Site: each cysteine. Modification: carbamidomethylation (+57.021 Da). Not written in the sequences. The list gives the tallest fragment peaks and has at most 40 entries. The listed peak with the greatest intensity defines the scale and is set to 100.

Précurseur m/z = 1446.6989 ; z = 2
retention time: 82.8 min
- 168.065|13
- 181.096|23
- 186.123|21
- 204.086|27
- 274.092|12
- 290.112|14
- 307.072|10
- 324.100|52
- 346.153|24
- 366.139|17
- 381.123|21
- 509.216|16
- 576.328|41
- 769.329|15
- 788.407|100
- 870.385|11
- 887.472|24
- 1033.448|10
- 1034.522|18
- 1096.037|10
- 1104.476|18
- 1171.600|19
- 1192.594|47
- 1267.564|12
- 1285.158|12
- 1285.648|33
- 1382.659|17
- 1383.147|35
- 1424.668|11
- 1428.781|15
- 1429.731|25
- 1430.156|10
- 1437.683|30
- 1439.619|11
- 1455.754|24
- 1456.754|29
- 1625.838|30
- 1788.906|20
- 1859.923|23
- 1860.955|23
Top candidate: YCGKPYTYAYGLGLNHFVPDRLCK [99%]
Calculated monoisotopic mass: 2891.3887 Da; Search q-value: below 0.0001; Source protein: Retinoid isomerohydrolase (RPE65, Q16518); Residues: 426-449; Species: Homo sapiens
Annotation:
576.328 → y(4)
788.407 → y(6)
887.472 → y(7)
1171.600 → y(9)
1285.648 → y(10)
1455.754 → y(12)
1625.838 → y(14)
1788.906 → y(15)
1859.923 → y(16)
1192.594 → y(20)(2+)
1285.158 → y(22)(2+)
324.100 → b(2)
381.123 → b(3)
509.216 → b(4)
769.329 → b(6)
870.385 → b(7)
1033.448 → b(8)
1104.476 → b(9)
1267.564 → b(10)
290.112 → y(2)-NH3
1437.683 → precursor-H2O(2+)
186.123 → internal GK
346.153 → internal CGK
1456.754 → y(12) isotope

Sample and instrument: Sampled organism(s): Homo sapiens. Recorded for this sample: material: retinal pigment epithelium, organelle-enriched fraction; clinical group: no AMD (Minnesota Grading System stage 1). enzyme=trypsin. Which instrument? Orbitrap Fusion Lumos.